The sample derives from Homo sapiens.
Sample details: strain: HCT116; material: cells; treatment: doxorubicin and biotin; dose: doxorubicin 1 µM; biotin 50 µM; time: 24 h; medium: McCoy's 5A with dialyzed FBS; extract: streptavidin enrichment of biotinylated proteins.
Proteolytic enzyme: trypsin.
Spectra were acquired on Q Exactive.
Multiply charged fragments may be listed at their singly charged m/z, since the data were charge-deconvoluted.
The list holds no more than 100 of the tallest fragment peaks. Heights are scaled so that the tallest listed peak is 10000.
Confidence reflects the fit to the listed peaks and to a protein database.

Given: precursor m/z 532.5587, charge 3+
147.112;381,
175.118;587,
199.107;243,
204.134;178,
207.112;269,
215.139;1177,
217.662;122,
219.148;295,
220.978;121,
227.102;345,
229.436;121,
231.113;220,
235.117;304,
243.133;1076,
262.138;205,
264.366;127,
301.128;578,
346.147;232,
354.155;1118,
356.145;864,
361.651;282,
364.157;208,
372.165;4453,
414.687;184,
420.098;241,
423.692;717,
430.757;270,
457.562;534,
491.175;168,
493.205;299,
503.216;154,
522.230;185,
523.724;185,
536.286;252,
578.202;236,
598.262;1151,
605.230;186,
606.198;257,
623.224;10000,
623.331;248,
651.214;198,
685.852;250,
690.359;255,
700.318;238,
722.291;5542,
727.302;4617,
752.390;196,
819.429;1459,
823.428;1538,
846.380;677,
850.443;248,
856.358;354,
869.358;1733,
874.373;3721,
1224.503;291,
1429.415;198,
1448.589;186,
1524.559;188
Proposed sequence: no peptide assigned
Neutral mass: 1594.654 Da